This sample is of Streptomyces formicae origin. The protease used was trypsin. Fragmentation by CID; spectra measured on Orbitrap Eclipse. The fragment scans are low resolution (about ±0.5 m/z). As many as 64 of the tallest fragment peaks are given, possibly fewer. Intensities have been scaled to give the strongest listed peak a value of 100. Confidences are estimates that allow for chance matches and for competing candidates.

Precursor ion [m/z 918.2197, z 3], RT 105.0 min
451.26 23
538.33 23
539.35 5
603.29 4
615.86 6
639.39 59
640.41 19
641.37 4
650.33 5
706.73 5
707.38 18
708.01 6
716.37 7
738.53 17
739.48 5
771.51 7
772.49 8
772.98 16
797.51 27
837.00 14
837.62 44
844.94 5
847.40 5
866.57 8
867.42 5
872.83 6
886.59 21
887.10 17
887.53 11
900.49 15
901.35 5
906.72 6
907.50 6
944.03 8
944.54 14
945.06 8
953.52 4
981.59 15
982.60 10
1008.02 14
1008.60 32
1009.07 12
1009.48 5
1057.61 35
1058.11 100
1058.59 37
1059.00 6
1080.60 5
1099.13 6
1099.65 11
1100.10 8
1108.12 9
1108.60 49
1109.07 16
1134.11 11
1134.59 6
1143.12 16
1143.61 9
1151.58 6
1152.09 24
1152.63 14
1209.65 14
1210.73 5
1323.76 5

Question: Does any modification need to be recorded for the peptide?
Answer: Yes. The peptide carries the following: a TMTpro tag on the N-terminus and a TMTpro tag on K20.

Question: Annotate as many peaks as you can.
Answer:
451.26	y1 +K[+304.2071]
538.33	y2 +S
639.39	y3 +T
738.53	y4 +V
866.57	y5 +Q
981.59	y6 +D
1080.60	y7 +V
1209.65	y8 +E
907.50	b6
615.86	b9++ +PLL
772.98	b12++ +SLI
837.00	b13++ +E
886.59	b14++ +V
944.54	b15++ +D
1008.02	b16++ +Q
1058.11	b17++ +V
1108.60	b18++ +T
1152.09	b19++ +S
1099.13	b18-H2O++
1143.12	b19-NH3++ or b19-H2O++
539.35	y2 isotope
739.48	y4 isotope
867.42	y5 isotope
982.60	y6 isotope
1210.73	y8 isotope

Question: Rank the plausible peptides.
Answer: [+304.2071]-VHVPGLPLLSLIEVDQVTSK[+304.2071]
Reliability: almost certain

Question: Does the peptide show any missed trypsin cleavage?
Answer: No, none.

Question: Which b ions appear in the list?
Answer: b6, b9, b12, b13, b14, b15, b16, b17, b18 and b19.